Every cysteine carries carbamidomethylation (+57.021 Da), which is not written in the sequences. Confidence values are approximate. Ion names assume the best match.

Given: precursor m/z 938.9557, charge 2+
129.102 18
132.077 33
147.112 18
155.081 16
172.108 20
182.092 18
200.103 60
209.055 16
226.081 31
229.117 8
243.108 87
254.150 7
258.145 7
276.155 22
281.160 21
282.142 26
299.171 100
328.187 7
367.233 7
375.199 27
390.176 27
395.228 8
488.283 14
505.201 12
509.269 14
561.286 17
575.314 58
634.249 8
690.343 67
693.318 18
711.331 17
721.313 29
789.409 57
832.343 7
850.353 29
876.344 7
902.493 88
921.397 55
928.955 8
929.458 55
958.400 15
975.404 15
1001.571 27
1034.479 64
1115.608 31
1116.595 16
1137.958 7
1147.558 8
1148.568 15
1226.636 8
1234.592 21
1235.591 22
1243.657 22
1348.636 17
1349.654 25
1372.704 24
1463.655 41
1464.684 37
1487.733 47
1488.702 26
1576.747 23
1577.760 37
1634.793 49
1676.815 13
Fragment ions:
| m/z | ion |
|---|---|
| 147.112 | y1 +K |
| 375.199 | y3 +NN |
| 488.283 | y4 +L |
| 575.314 | y5 +S |
| 690.343 | y6 +D |
| 789.409 | y7 +V |
| 902.493 | y8 +L |
| 1001.571 | y9 +V |
| 1115.608 | y10 +N |
| 1243.657 | y11 +Q |
| 1372.704 | y12 +E |
| 1487.733 | y13 +D |
| 1634.793 | y14 +F |
| 243.108 | b2 +NQ |
| 390.176 | b3 +F |
| 505.201 | b4 +D |
| 634.249 | b5 +E |
| 876.344 | b7 +QN |
| 975.404 | b8 +V |
| 129.102 | y1-18 |
| 1226.636 | y11-17 |
| 226.081 | b2-17 |
| 958.400 | b8-17 |
| 328.187 | internal LVD |
Top candidate: NQFDEQNVLVDSLNNK
Assignment confidence: 99%
Monoisotopic mass: 1875.8963 Da | Precursor error: +0.3 ppm | Backbone bonds with an ion: 13 of 15 | Protein: Protein lava lamp-like (NEZAVI_LOCUS9771, A0A9P0HDU5) | Position in protein: 417-432 | Stretches of unproven order: N1-Q2

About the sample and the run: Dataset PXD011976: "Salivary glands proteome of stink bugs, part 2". Species sampled: Nezara viridula. Sample details: material: salivary glands; sex and stage: mature female; extract: soluble protein extract, trypsin digest. Enzyme used for proteolysis: trypsin. The experiment used Q Exactive Plus as its mass spectrometer.